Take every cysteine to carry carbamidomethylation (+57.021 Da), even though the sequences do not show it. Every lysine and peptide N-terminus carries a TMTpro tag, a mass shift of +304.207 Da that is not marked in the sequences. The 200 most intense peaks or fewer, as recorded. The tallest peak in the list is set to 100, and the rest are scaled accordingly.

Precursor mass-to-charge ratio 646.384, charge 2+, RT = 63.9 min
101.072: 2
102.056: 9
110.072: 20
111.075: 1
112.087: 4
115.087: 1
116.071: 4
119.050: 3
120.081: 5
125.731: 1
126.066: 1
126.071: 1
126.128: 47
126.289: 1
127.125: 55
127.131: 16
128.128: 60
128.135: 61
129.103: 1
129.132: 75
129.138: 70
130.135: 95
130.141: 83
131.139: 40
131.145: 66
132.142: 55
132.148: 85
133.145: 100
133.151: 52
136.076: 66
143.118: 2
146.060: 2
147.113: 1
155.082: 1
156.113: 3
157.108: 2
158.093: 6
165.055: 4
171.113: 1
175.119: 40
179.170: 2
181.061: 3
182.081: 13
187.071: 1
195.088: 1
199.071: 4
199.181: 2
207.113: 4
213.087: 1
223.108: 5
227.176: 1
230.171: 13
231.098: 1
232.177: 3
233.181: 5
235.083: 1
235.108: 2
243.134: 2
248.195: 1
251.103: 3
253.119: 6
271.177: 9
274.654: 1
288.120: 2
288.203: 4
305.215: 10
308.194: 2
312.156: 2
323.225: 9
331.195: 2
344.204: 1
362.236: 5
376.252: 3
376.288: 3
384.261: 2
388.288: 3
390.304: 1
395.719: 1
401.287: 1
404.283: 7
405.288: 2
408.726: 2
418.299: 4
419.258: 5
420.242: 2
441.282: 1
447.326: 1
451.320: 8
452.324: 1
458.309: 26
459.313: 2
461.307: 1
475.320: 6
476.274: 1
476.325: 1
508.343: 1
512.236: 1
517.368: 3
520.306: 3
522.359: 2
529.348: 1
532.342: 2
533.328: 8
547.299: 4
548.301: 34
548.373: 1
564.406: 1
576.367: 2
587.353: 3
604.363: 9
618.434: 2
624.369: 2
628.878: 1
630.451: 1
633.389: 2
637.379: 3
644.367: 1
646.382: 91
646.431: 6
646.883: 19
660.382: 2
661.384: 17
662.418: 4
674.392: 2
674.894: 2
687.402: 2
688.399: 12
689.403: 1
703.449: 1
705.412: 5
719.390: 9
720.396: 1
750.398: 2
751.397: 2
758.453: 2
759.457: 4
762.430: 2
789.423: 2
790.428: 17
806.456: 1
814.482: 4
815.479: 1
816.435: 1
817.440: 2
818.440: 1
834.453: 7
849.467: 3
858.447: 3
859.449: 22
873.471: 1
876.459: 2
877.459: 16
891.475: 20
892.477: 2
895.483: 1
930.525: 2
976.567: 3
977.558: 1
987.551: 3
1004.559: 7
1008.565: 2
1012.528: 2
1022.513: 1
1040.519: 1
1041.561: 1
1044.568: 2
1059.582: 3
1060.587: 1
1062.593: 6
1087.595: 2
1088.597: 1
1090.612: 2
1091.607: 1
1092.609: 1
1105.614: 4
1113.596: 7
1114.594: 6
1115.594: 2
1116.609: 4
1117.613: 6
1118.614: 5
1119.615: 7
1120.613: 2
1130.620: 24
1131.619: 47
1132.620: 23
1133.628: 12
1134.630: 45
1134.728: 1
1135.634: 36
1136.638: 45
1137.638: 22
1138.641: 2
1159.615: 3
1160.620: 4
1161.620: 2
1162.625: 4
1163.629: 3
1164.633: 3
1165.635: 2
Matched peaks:
175.119 y1 +R
288.203 y2 +L
401.287 y3 +L
458.309 y4 +G
587.353 y5 +E
688.399 y6 +T
817.440 y7 +E
930.525 y8 +L
362.236 b1 +G
475.320 b2 +L
604.363 b3 +E
705.412 b4 +T
834.453 b5 +E
891.475 b6 +G
1004.559 b7 +L
157.108 y1-H2O
158.093 y1-NH3
271.177 y2-NH3
384.261 y3-NH3
441.282 y4-NH3
687.402 b4-H2O
873.471 b6-H2O
447.326 a2
576.367 a3
806.456 a5
976.567 a7
637.379 parent-H2O^2
646.382 parent^2
288.120 TEG internal
102.056 E immonium
112.087 R-NH3 immonium
305.215 cleaved tag
126.128 tag reporter
127.125 tag reporter
127.131 tag reporter
128.128 tag reporter
128.135 tag reporter
129.132 tag reporter
129.138 tag reporter
130.135 tag reporter
130.141 tag reporter
131.139 tag reporter
131.145 tag reporter
132.142 tag reporter
132.148 tag reporter
133.145 tag reporter
133.151 tag reporter
459.313 y4 iso1
476.325 b2 iso1
646.883 parent^2 iso1
689.403 y6 iso1
818.440 y7 iso1
892.477 b6 iso1
Putative peptide: GLETEGLLR
Assignment confidence: 0.99
Chemical formula: C50[13C]7H99N13[15N]2O18
Protein: Rho GTPase-activating protein 18 (ARHGAP18, Q8N392)
Position in protein: 357-365
Organism: Homo sapiens
Precursor neutral mass: 1290.753 Da
Residues whose order the peaks leave open: none

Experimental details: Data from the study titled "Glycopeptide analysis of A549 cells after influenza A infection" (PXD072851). Cells lysed in strong lysis buffer, trypsin digestion, TMT labelling, glycopeptide enrichment with phenylboronic acid beads (glyco proteome), off-line pre-fractionation, nano-LC-MS/MS on Orbitrap (Q Exactive Plus / Exploris 480). Sample details: organism: Homo sapiens; influenza A virus; strain: A549; material: cells; fraction: F13. Proteolytic enzyme: trypsin. Fragment ions were generated by HCD.